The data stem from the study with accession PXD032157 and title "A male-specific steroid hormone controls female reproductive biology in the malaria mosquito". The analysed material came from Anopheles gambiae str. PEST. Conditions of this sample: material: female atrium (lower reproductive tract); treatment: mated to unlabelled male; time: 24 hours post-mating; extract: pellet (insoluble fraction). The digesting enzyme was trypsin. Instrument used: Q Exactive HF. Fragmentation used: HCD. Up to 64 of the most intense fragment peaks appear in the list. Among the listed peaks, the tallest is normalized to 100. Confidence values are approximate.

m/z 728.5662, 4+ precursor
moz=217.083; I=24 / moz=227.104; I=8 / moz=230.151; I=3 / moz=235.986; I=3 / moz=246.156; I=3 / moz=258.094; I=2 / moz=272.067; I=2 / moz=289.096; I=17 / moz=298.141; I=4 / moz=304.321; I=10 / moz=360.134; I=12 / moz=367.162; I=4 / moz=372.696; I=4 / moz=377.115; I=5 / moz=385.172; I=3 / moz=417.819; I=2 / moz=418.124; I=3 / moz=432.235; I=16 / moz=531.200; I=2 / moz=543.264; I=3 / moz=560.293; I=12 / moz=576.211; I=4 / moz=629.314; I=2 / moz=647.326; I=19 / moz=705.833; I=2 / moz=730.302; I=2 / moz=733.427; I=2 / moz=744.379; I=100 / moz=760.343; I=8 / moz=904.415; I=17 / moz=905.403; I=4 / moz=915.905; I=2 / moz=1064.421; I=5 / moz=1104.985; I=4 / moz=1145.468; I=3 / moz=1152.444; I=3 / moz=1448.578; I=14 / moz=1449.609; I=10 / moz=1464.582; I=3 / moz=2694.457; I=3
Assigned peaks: 217.083 -> b2; 227.104 -> int(PE); 230.151 -> int(TK); 246.156 -> y2; 289.096 -> int(C(cam)Q); 298.141 -> int(PEA); 360.134 -> int(C(cam)QA); 372.696 -> y6(2+); 377.115 -> b3; 385.172 -> int(PEAS); 418.124 -> int(PC(cam)C(cam)); 432.235 -> y3; 543.264 -> y4-17; 560.293 -> y4; 576.211 -> b5; 629.314 -> y5-18; 647.326 -> y5; 744.379 -> y6; 760.343 -> int(PC(cam)C(cam)LTK); 904.415 -> y7; 915.905 -> b16-17(2+); 1064.421 -> y8; 1448.578 -> y12
Peptide call: SEC(cam)QAKPC(cam)C(cam)LTKPEASC(cam)C(cam)PSQWAR
Conf.: strong
Modified residues: carbamidomethylation on C3, carbamidomethylation on C8, carbamidomethylation on C9, carbamidomethylation on C17 and carbamidomethylation on C18; Error: +0.6 ppm; Share of listed intensity explained: 82%; Bond coverage: 11 of 23; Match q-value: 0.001; Precursor neutral mass: 2910.236 Da